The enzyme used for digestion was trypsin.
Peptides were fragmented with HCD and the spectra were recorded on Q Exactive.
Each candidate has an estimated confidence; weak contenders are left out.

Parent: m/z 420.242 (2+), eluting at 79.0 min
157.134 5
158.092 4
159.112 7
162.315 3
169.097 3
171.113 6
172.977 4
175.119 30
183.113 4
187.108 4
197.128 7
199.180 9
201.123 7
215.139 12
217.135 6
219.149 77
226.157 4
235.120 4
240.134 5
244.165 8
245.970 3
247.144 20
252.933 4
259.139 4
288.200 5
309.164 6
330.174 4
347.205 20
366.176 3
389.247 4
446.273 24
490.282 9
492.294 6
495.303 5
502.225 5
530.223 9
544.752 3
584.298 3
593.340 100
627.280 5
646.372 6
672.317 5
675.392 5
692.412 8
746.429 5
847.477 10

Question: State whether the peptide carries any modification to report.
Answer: No reportable modification.

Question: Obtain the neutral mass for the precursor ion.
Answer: That works out to 838.469 Da: (m/z − 1.00728) × 2.

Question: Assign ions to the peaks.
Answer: y1-NH3 158.092, int. VA 171.113, y1 175.119, a2 219.149, b2 247.144, y2-NH3 259.139, y3-NH3 330.174, y3 347.205, y4 446.273, y5 593.340, y6 692.412

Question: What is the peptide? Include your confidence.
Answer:
- FVFVATR (confidence 0.99)